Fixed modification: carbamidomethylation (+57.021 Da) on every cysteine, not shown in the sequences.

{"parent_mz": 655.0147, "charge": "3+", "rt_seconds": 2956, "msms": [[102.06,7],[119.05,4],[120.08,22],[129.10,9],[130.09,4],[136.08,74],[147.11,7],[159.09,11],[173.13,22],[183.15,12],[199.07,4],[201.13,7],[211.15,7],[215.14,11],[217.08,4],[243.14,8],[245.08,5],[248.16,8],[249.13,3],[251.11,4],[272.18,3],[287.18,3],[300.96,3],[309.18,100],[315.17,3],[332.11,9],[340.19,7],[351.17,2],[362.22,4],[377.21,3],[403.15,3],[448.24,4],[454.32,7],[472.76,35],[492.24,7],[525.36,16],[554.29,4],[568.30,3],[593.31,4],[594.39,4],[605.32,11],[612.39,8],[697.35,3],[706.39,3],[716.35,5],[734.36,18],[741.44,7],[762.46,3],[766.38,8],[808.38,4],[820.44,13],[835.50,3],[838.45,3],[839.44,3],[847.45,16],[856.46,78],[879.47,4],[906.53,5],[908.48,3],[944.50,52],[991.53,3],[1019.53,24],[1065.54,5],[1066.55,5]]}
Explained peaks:
856.46  b(8)
136.08  imm. Y
944.50  y(8)
472.76  y(8)++
1019.53  b(9)
847.45  y(7)
525.36  b(5)
183.15  internal PL-CO
605.32  y(5)
215.14  internal LE-CO
129.10  y(1)-H2O
332.11  internal SED
248.16  y(2)
243.14  internal LE
612.39  b(6)
340.19  internal PLE
741.44  b(7)
102.06  imm. E
492.24  y(4)
454.32  b(4)
147.11  y(1)
211.15  internal PL
245.08  internal ED
716.35  y(6)-H2O
217.08  internal SE
199.07  internal SE-H2O
554.29  y(9)++
362.22  b(7)-H2O++
130.09  y(1)-NH3
697.35  internal PLEIDE
403.15  internal ASED
991.53  a(9)
568.30  internal PLEID
838.45  b(8)-H2O
377.21  y(3)
839.44  b(8)-NH3
Best hit: RALLASEDYPLEIDETK, probability 99%
Precursor mass error: +14.1 ppm; Explained intensity: 63%; Cleavages seen: 12 of 16; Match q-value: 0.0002; Protein: Glycoside hydrolase family 1 protein (RAK27_07755, A0AAW9JTG2); Protein positions: 46-62; Precursor neutral mass: 1962.022 Da; Order not fixed by the main ion series: R1-L4, L11-E12

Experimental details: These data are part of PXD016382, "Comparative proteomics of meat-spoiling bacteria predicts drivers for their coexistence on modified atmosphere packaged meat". Recorded for this sample: material: bacterial cells; medium: meat simulation medium; time: exponential growth phase. Proteolysis was carried out with trypsin. Spectra from Q Exactive HF-X, fragmentation method HCD.